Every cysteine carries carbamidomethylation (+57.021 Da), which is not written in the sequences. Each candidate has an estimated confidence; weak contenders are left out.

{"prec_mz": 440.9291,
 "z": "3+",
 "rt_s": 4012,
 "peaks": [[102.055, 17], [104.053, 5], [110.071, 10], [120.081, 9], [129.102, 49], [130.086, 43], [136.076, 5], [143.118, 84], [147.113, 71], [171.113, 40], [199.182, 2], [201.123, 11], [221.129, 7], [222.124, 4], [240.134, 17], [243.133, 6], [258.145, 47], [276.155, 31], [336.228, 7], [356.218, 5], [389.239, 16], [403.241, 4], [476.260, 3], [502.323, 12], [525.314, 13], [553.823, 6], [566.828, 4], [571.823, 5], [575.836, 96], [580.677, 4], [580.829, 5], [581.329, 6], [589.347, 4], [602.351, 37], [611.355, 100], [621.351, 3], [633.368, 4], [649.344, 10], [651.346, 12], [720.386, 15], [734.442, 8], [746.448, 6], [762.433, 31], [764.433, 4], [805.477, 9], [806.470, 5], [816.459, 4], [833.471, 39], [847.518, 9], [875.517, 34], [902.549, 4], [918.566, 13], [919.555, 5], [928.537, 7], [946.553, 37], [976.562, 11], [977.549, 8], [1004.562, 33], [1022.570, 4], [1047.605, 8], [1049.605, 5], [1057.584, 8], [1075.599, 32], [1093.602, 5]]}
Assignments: E immonium = 102.055, M immonium = 104.053, F immonium = 120.081, y1-H2O+ = 129.102, y1-NH3+ = 130.086, a2+ = 143.118, y1+ = 147.113, b2+ = 171.113, int LE = 243.133, y2-H2O+ = 258.145, y2+ = 276.155, int LLE = 356.218, y3+ = 389.239, int ATFR = 476.260, y4+ = 502.323, y8++ = 525.314, y9-H2O++ = 566.828, y9++ = 575.836, y10-H2O++ = 602.351, y10++ = 611.355, y5+ = 633.368, y6+ = 746.448, y7+ = 902.549
Ranked matches:
1. VATFRLMLLEK	99%
Formula: C61H105N15O15S | Precursor error: +1.5 ppm | Explained intensity: 61% | From protein: Serine/arginine repetitive matrix protein 2 (SRRM2, Q9UQ35) | Location: 91-101 | Order taken from the database: none

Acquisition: Source species: Homo sapiens. Digestion of the proteins employed trypsin. Spectra were acquired by HCD fragmentation.